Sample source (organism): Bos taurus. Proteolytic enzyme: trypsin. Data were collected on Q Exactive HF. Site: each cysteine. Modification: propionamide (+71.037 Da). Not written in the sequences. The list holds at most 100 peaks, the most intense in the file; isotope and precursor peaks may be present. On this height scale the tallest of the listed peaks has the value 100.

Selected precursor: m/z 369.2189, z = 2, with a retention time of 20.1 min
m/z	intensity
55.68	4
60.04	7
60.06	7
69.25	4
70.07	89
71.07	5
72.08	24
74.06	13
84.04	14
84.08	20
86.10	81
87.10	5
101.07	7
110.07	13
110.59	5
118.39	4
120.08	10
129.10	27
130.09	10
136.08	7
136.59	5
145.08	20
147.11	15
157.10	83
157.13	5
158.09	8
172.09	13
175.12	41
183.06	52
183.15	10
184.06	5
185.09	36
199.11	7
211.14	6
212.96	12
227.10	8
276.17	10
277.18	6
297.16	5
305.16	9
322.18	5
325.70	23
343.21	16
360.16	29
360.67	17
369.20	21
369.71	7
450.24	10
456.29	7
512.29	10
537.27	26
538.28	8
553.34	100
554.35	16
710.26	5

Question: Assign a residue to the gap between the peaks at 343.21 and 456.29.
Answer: The step is 113.08; leucine or isoleucine (L/I) has residue mass 113.08 and matches it.

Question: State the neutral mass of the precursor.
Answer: 736.423 Da [(m/z − 1.00728) × 2].

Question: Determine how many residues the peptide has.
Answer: Peptide length = 7 residues.

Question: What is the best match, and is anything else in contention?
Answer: SPPLPAR
Estimated probability: 0.95
Also possible: none in contention

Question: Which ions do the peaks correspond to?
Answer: a1 at 60.04 | immonium P at 70.07 | immonium P iso1 at 71.07 | immonium L/I at 86.10 | immonium L/I iso1 at 87.10 | a2 at 157.10 | y1-NH3 at 158.09 | y1 at 175.12 | internal PL-CO at 183.15 | b2 at 185.09 | internal PL at 211.14 | y5²⁺ at 277.18 | y6²⁺ at 325.70 | y3 at 343.21 | y4 at 456.29 | y5 at 553.34 | y5 iso1 at 554.35

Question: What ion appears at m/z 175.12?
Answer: The signal at m/z 175.12 is annotated y1: the last residue (R), charge 1+.

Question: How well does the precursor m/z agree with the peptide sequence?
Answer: Taking 369.2189 as the calculated m/z, the error equals +0.1 ppm.

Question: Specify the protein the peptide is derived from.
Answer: Sodium-dependent phosphate transport protein 2A (O77701), residues 200 to 206; the same sequence is also encoded elsewhere (other genes: 1).